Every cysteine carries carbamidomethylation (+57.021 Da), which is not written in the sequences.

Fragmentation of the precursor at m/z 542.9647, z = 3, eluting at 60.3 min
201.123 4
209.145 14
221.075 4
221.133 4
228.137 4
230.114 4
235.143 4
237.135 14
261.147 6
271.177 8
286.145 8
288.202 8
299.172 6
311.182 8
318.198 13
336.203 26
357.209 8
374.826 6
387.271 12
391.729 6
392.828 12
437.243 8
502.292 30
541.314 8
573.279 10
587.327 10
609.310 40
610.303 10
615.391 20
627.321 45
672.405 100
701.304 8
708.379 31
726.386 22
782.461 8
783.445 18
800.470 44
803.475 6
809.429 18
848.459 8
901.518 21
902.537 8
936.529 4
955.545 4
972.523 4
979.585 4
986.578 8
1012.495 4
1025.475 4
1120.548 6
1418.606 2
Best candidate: HVVFGSVTQGLDVIR, highly likely, 90%
Modified residues: none; Monoisotopic mass: 1625.8889 Da; Explained intensity: 72%; Bond coverage: 10 of 14; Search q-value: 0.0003; Stretches of unproven order: H1-V2, F4-S6, I14-R15
Peaks accounted for: 201.123 (internal VT), 230.114 (internal TQ), 237.135 (b2), 271.177 (y2-NH3), 288.202 (y2), 299.172 (internal QGL), 318.198 (b3-H2O), 336.203 (b3), 387.271 (y3), 391.729 (y7-H2O^2), 502.292 (y4), 609.310 (b6-H2O), 615.391 (y5), 627.321 (b6), 672.405 (y6), 708.379 (b7-H2O), 726.386 (b7), 782.461 (y7-H2O), 783.445 (y7-NH3), 800.470 (y7), 809.429 (b8-H2O), 901.518 (y8)

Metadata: This one is from Oncorhynchus mykiss. Sample conditions: material: posterior intestinal mucosa; treatment: Yersinia ruckeri biotype 2 (A7959-11) bath exposure; time: 3 days post exposure; extract: FASP tryptic digest. The digest was prepared with trypsin. Measured on TripleTOF 5600.